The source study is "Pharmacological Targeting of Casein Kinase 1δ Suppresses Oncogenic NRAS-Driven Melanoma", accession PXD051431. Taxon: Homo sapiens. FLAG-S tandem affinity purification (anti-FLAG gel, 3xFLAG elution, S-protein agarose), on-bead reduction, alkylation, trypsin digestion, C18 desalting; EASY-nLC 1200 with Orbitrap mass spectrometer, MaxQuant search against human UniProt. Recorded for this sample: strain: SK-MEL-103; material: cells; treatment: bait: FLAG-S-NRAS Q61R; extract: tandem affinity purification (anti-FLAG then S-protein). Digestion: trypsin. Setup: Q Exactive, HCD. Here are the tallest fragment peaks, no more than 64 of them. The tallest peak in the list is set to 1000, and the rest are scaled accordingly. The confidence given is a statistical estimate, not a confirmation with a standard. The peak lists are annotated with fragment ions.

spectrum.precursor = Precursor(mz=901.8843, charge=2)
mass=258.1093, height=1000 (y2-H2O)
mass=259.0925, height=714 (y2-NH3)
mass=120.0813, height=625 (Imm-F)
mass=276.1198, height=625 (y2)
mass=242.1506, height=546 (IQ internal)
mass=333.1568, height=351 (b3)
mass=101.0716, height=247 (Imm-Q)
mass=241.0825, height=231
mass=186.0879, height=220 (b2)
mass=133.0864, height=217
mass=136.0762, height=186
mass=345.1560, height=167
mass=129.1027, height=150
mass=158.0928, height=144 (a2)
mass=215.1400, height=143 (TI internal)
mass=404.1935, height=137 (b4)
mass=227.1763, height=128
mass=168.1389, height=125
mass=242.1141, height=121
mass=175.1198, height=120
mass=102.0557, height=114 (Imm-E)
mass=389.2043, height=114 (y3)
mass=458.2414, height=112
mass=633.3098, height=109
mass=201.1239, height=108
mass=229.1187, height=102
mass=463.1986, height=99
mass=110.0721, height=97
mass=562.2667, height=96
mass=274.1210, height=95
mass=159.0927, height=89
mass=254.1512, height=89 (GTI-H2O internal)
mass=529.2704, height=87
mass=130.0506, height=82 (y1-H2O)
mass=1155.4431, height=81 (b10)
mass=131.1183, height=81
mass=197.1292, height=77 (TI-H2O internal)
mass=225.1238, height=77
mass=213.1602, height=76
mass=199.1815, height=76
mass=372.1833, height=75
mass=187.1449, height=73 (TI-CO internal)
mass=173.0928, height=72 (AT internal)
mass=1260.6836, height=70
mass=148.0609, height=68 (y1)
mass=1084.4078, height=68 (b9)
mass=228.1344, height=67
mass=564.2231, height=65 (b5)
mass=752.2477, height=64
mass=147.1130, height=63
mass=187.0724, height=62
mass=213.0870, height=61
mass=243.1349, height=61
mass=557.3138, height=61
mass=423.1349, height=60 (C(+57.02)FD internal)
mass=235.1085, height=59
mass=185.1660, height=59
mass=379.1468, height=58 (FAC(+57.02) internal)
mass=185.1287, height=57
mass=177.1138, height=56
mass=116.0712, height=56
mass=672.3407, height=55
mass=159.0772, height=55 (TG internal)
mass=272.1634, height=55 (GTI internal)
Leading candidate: NAFAC(+57.02)FDEEATGTIQE [almost certain]
Modified residues: carbamidomethylation on C5
Elemental formula: C76H111N19O30S
Precursor mass error: +4.2 ppm
Share of listed intensity explained: 62%
Backbone bonds with an ion: 9 of 15
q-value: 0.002
Order not fixed by the main ion series: N1-A2, F6-E9, T11-T13